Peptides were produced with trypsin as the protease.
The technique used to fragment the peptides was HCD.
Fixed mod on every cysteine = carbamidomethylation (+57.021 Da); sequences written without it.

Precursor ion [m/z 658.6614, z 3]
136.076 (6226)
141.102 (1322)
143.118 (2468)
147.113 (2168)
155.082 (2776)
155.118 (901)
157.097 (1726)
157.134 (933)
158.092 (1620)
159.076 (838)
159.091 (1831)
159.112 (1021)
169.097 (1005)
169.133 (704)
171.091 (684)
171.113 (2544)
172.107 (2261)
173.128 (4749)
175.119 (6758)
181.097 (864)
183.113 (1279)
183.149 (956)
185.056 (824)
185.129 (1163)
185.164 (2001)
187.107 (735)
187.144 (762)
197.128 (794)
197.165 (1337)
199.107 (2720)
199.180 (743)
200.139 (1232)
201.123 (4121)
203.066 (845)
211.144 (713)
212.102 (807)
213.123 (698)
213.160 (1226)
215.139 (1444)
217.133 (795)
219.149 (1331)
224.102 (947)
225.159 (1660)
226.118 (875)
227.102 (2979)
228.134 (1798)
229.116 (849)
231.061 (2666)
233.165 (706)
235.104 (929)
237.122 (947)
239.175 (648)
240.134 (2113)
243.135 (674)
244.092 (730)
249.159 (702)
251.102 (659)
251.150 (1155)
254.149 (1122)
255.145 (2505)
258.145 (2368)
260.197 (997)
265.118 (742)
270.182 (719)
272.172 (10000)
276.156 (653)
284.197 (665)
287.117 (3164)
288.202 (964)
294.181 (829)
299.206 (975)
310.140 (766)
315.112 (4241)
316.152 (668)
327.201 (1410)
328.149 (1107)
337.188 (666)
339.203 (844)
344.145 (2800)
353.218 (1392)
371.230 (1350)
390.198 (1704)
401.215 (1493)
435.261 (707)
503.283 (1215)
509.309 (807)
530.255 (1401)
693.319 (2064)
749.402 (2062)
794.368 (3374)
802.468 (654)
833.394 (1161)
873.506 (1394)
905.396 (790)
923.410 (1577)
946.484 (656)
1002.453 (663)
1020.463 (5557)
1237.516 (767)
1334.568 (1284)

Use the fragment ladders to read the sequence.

Precursor: m/z 658.6614; charge: 3+; neutral mass: 1972.962 Da.

The y series goes from the C-terminus, and its starting value is water plus a proton (19.018):
y1 175.119: +156.101 = R
y2 272.172: +97.053 = P
y3 401.215: +129.043 = E
y4 530.255: +129.040 = E
y5 693.319: +163.064 = Y
y6 794.368: +101.049 = T
y7 923.410: +129.042 = E
y8 1020.463: +97.053 = P
y10 1237.516: +217.053 = perhaps C(+57.02) + G (order unknown)
y11 1334.568: +97.052 = P
Step from the last y ion to MH+: 639.40 = an open gap

b series, read from the N-terminus, beginning at a proton (1.007):
b? 157.097: +156.090 = perhaps R, or G + V (order unknown)
b? 270.182: +113.085 = L/I
b? 327.201: +57.019 = G

Given the precursor mass, the b ion at 327.201 and the y ion at 1334.568 break bonds that are 313.21 apart: an open gap

From these steps alone: {156.090}LG{313.21}P{217.053}PETYEEPR. I and L are not distinguished.

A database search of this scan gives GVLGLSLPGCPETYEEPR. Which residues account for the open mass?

156.090: GV, 156.090 by calculation
313.21: LSL, 313.200 by calculation
217.053: GC[Carbamidomethyl], 217.052 by calculation
The peptide's calculated mass is 1972.956 Da.

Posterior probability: 99%
Peak labels: 136.076 imm Y; 157.097 b2+; 158.092 y1-NH3+; 175.119 y1+; 240.134 internal GLS-H2O; 255.145 y2-NH3+; 258.145 internal GLS; 270.182 b3+; 272.172 y2+; 284.197 internal LGL; 299.206 a4+; 310.140 internal PET-H2O; 315.112 internal PGC; 327.201 b4+; 328.149 internal PET; 371.230 internal LGLS; 401.215 y3+; 509.309 b6-H2O+; 530.255 y4+; 693.319 y5+; 794.368 y6+; 905.396 y7-H2O+; 923.410 y7+; 1002.453 y8-H2O+; 1020.463 y8+; 1237.516 y10+; 1334.568 y11+